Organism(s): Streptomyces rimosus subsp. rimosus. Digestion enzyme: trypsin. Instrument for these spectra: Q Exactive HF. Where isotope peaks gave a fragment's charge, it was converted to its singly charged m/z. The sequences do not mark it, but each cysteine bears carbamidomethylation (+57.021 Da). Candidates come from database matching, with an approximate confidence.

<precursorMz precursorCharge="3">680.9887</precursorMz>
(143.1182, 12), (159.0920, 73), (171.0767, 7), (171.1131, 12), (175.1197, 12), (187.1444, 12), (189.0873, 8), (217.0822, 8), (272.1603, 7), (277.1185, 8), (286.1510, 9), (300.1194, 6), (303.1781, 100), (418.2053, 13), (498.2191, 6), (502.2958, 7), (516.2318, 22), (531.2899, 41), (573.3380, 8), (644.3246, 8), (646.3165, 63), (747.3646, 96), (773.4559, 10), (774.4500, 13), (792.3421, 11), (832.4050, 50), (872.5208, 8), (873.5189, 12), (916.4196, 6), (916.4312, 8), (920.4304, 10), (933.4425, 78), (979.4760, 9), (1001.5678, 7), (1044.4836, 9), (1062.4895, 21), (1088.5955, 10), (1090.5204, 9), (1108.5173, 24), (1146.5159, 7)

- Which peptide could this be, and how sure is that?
  1) STKPTTTDFEWTDLDQR (prob. 99%)

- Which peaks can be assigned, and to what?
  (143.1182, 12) ?, (159.0920, 73) ?, (171.0767, 7) b2-H2O, (171.1131, 12) ?, (175.1197, 12) y1, (187.1444, 12) ?, (189.0873, 8) b2, (217.0822, 8) internal TD, (272.1603, 7) ?, (277.1185, 8) internal FE, (286.1510, 9) y2-NH3, (300.1194, 6) ?, (303.1781, 100) y2, (418.2053, 13) y3, (498.2191, 6) ?, (502.2958, 7) ?, (516.2318, 22) internal PTTTD, (531.2899, 41) y4, (573.3380, 8) ?, (644.3246, 8) ?, (646.3165, 63) y5, (747.3646, 96) y6, (773.4559, 10) ?, (774.4500, 13) ?, (792.3421, 11) ?, (832.4050, 50) b8, (872.5208, 8) ?, (873.5189, 12) ?, (916.4196, 6) y7-NH3, (916.4312, 8) ?, (920.4304, 10) ?, (933.4425, 78) y7, (979.4760, 9) b9, (1001.5678, 7) ?, (1044.4836, 9) y8-H2O, (1062.4895, 21) y8, (1088.5955, 10) ?, (1090.5204, 9) ?, (1108.5173, 24) b10, (1146.5159, 7) ?

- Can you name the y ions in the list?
  y1, y2, y3, y4, y5, y6, y7 and y8.